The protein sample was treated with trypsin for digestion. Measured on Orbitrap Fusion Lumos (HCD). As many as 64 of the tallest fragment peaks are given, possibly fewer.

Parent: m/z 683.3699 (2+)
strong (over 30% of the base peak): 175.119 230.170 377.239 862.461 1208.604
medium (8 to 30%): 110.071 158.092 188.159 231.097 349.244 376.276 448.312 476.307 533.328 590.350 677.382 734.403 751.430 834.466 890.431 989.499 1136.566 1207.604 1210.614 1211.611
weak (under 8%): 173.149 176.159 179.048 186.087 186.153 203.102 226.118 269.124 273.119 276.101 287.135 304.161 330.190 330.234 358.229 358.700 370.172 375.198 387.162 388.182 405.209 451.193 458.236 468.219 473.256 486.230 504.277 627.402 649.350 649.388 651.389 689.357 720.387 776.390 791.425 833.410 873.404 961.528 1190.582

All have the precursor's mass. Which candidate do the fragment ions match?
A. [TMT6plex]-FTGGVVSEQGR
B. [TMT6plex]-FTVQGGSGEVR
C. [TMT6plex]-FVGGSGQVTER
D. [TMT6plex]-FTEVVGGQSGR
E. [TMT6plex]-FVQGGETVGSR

The answer is [TMT6plex]-FVGGSGQVTER, option C. Ion types: b and y; matched: 3 for A, 3 for B, 17 for C, 3 for D and 5 for E.

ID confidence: near certain
Fragment annotation: 230.170 intact tag; 175.119 y1; 862.461 b7; 377.239 b1; 890.431 y9; 349.244 a1; 989.499 y10; 734.403 b6; 677.382 b5; 834.466 a7; 476.307 b2; 590.350 b4; 533.328 b3; 158.092 y1-17; 448.312 a2; 231.097 int(TE); 388.182 y3-17; 186.087 int(GQ); 304.161 y2; 649.388 a5; 833.410 y8; 287.135 y2-17; 405.209 y3; 273.119 int(SGQ); 689.357 y6; 203.102 int(TE-28); 961.528 b8; 504.277 y4; 776.390 y7; 873.404 y9-17